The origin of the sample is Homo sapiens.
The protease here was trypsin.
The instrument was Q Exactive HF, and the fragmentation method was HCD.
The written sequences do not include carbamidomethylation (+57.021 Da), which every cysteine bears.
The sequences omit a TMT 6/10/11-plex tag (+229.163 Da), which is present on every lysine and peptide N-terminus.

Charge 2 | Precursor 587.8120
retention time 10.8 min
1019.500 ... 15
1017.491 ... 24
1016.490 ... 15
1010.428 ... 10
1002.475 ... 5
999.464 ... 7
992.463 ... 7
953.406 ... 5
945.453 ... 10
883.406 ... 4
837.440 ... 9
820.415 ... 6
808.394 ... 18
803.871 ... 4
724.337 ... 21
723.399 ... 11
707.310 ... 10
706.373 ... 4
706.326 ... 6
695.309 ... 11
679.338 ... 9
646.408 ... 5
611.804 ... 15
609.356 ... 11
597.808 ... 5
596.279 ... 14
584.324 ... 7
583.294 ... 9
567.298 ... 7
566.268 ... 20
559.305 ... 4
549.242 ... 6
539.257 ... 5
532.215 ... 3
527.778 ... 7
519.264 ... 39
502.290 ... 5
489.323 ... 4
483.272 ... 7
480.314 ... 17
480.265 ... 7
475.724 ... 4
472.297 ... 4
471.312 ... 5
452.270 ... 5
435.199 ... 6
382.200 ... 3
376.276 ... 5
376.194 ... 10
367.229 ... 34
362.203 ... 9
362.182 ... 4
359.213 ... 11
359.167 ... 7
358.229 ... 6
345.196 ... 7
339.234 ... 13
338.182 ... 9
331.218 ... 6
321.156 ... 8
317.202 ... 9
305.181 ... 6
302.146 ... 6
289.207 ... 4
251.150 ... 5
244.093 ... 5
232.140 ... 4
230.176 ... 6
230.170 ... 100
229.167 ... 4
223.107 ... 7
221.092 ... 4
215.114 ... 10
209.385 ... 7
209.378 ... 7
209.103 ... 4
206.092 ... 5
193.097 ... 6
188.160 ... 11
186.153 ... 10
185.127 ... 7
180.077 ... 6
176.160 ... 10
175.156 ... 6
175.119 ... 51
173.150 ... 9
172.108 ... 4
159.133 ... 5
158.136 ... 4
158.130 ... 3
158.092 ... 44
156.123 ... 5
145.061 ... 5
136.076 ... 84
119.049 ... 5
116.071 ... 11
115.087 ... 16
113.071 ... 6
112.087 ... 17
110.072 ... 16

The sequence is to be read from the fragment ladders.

The precursor appears at m/z 587.8120 with charge 2+; its neutral mass is 1173.609 Da.

y ladder (C-terminus first), start = water + proton (19.018):
y1 175.119: +156.101 = R
y2 338.182: +163.063 = Y
y4 566.268: +228.086 = perhaps M + P, or N + N (order unknown)
y5 695.309: +129.041 = E
y6 808.394: +113.085 = L/I
Whole peptide (MH+) minus the last y ion: 366.22 = H with the terminal +229.16

From the N-terminus, the b series, with one proton (1.007) as its origin:
b1 367.229: +366.222 = H with the terminal +229.16
b2 480.314: +113.085 = L/I
b3 609.356: +129.042 = E
b4 723.399: +114.043 = N
b5 837.440: +114.041 = N
The whole peptide (MH+ - H2O) lies 319.17 above the last b ion, matching perhaps R + Y (order unknown)

The peptide assignment is HLENNYR, for which the calculated mass is 1173.609 Da. The steps do not tell L from I, so the letters chosen there are not shown by the ladders.

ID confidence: 99%
Fragment matches: imm(H) at 110.072 | imm(R-17) at 112.087 | imm(Y) at 136.076 | y1-17 at 158.092 | y1 at 175.119 | whole tag at 230.170 | y2-17 at 321.156 | y2 at 338.182 | a1 at 339.234 | b4^2+ at 362.203 | b1 at 367.229 | y3-17 at 435.199 | b2 at 480.314 | y4-17 at 549.242 | y4 at 566.268 | b3 at 609.356 | y5 at 695.309 | b4-17 at 706.373 | b4 at 723.399 | y6 at 808.394 | b5-17 at 820.415 | b5 at 837.440